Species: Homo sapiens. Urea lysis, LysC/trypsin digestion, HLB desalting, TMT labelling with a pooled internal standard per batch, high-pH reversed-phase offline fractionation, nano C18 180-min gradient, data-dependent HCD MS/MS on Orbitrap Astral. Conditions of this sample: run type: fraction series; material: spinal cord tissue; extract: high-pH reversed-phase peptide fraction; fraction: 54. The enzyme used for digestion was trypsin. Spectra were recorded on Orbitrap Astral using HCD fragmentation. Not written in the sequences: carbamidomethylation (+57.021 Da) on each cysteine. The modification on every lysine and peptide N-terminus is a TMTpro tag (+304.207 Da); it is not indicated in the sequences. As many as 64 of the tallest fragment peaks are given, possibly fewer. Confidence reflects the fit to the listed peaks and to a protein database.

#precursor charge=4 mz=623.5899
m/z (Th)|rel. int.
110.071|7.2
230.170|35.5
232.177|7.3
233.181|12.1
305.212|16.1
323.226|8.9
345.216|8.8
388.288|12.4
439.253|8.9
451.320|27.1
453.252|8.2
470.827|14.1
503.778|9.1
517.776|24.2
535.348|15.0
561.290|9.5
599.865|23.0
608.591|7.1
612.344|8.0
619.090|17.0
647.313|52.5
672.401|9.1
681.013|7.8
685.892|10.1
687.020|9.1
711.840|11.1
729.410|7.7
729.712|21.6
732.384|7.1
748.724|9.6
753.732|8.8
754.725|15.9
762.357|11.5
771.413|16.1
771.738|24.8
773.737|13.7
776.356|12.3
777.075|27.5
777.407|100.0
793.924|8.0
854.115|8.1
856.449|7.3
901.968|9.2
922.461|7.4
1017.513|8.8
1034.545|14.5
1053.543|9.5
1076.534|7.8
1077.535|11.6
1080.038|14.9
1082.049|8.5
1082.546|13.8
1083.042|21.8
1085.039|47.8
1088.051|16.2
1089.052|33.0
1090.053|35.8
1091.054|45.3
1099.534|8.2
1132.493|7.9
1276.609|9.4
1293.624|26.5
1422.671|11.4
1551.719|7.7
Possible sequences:
- RVESEESGDEEGKK - confident, 99%
Mods: only the fixed ones; Chemical formula: C86[13C]21H178N22[15N]6O38; Intensity explained: 35%; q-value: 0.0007; From protein: Protein phosphatase 1 regulatory subunit 7 (PPP1R7, Q15435); Protein positions: 21-34; Observed mass: 2490.330 Da; Stretches of unproven order: R1-E3, S4-E5, G8-D9, G12-K13
Identified fragments: 305.212 (whole tag), 345.216 (b3^2), 451.320 (y1), 453.252 (b5^2), 470.827 (y3^2), 517.776 (b6^2), 535.348 (y4^2), 561.290 (b7^2), 599.865 (y5^2), 619.090 (p-H2O^4), 647.313 (b9^2), 672.401 (b3-NH3), 681.013 (b13^3), 685.892 (y7^2), 711.840 (b10^2), 729.410 (y8^2), 776.356 (b11^2), 793.924 (y9^2), 901.968 (y11^2), 1017.513 (b6-NH3), 1034.545 (b6), 1276.609 (b9-NH3), 1293.624 (b9), 1422.671 (b10), 1551.719 (b11)